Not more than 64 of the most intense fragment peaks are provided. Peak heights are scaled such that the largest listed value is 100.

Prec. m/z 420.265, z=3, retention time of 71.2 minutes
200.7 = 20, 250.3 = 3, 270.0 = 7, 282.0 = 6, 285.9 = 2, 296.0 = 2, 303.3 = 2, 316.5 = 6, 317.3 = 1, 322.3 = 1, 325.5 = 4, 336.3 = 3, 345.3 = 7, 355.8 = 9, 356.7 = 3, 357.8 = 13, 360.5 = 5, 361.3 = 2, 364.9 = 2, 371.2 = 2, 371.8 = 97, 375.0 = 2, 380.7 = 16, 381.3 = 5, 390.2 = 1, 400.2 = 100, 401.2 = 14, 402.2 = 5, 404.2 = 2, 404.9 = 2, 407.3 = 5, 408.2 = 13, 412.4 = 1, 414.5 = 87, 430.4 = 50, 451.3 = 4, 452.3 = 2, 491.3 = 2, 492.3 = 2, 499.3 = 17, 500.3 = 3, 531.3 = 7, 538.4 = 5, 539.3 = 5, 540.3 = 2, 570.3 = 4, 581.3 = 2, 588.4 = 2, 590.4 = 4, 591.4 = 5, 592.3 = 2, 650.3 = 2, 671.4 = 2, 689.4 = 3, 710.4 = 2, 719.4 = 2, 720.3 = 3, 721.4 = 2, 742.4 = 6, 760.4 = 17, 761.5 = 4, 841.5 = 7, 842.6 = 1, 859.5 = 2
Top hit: [+304.2071]-LIGTAVPQR - secure, 99%
Chemical formula: C50[13C]7H100N14[15N]2O15
Theoretical neutral mass: 1257.7730 Da
Matched intensity: 76%
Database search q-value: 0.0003
From protein: Microtubule-associated protein RP/EB family member 3 (Mapre3, Q5XIT1)
Residues: 152-160
Species: Rattus norvegicus
Residues whose order the peaks leave open: L1-I2, Q8-R9
Fragment matches: y3²⁺ = 200.7, y4²⁺ = 250.3, y2 = 303.3, b4²⁺ = 345.3, y7-H2O²⁺ = 355.8, y7²⁺ = 364.9, b5-H2O²⁺ = 371.8, b5²⁺ = 380.7, y3 = 400.2, y3 iso1 = 401.2, precursor-H2O³⁺ = 414.5, b6²⁺ = 430.4, y4 = 499.3, y4 iso1 = 500.3, b2 = 531.3, y5 = 570.3, b3 = 588.4, b4 = 689.4, b5-H2O = 742.4, b5 = 760.4, b5 iso1 = 761.5, b6 = 859.5

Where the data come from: organism=Rattus norvegicus. Sample details: strain: Sprague Dawley; material: supraoptic nucleus (neuronal cell bodies); group: treatments mixed within TMT plex: control and 48 h water deprivation; fraction: 12. The peptides come from proteins digested with trypsin. MS instrument: Orbitrap Fusion Lumos | fragmentation: CID. Fragment tolerance: 0.5 m/z.